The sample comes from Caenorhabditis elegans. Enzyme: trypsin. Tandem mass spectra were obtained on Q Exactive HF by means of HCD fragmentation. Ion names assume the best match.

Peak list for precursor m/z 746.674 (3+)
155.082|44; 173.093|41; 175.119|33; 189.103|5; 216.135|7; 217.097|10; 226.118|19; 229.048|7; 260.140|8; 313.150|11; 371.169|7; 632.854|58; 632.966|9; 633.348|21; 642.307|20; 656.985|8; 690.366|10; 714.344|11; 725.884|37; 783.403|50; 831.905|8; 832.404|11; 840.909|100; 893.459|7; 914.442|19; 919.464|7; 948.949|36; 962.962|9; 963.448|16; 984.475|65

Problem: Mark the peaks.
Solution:
175.119: y(1)
632.854: y(10)++
690.366: y(11)++
725.884: y(12)++
783.403: y(13)++
840.909: y(14)++
914.442: y(15)++
173.093: b(2)
919.464: y(7)-NH3
831.905: y(14)-H2O++
832.404: y(14)-NH3++
948.949: y(16)-H3PO4++
984.475: y(17)-H3PO4++
155.082: b(2)-H2O
226.118: b(3)-H2O
313.150: b(4)-H3PO4
216.135: a(3)

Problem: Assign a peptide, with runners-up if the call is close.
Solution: ATAS(+79.97)FDDADSKLEAEYIRR, 0.99

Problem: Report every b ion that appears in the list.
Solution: b2.

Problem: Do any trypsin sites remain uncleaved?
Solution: 2; cleavage was missed after K11 and R18.